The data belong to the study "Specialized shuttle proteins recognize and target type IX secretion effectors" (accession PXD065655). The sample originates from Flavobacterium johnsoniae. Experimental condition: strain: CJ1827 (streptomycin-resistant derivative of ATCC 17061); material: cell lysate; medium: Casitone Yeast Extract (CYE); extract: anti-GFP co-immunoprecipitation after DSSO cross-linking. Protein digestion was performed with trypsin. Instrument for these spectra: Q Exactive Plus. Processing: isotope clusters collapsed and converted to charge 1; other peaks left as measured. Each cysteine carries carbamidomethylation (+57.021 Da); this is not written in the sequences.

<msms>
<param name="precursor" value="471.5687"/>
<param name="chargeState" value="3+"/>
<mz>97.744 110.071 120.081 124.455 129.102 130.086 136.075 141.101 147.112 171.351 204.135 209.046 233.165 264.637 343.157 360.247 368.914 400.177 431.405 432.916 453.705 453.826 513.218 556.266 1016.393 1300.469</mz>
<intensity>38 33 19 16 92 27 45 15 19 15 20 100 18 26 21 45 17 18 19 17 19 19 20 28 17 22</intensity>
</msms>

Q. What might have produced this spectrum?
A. RDFHENPELAGK (confident, 99%)

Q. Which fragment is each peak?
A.
  110.071 Imm-H
  120.081 Imm-F
  129.102 y1-H2O
  130.086 y1-NH3
  147.112 y1
  204.135 y2
  343.157 b5^2+
  400.177 b6^2+
  513.218 b8^2+
  556.266 b4